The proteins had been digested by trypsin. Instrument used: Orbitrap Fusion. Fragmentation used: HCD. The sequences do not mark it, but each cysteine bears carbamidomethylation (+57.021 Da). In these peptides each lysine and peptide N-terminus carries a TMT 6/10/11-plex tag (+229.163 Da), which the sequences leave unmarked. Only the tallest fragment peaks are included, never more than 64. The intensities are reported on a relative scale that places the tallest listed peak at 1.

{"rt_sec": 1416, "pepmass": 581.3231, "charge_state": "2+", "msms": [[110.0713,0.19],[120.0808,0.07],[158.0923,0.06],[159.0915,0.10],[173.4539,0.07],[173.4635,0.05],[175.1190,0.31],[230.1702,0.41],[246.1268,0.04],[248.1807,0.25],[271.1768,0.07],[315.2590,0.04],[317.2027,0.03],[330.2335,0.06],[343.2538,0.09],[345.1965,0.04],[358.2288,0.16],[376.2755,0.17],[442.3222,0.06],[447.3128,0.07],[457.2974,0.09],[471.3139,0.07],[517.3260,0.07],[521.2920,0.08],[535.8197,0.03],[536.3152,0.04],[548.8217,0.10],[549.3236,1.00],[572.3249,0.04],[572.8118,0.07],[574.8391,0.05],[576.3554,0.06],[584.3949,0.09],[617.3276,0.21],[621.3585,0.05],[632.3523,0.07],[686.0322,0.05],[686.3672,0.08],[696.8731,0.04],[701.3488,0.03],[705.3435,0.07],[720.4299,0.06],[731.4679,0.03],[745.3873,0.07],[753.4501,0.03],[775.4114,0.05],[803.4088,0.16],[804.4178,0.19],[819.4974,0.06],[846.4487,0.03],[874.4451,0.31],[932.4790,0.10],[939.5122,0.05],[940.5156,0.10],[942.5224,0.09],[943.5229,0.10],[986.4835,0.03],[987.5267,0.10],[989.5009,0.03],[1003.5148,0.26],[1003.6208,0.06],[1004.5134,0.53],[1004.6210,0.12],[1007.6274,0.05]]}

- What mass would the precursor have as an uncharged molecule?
  That works out to 1160.632 Da: (m/z − 1.00728) × 2.

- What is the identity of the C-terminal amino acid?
  Residue: arginine (R).

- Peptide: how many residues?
  Residues: 7.

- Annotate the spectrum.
  175.12 y1 +R, 705.34 y5, 804.42 y6 +V, 358.23 b1 +Q, 457.30 b2 +V, 617.33 b3 +C, 803.41 b4 +W, 874.45 b5 +A, 987.53 b6 +L, 158.09 y1-NH3, 271.18 y2-NH3, 330.23 a1, 775.41 a4, 846.45 a5, 572.81 parent-NH3 2+, 159.09 Imm-W, 230.17 tag ion

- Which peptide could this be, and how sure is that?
  1. QVCWALR (prob. 99%)

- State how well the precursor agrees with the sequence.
  The calculated value is m/z 581.3236, and the resulting error is -0.9 ppm.

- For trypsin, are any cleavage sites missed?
  Missed sites: 0.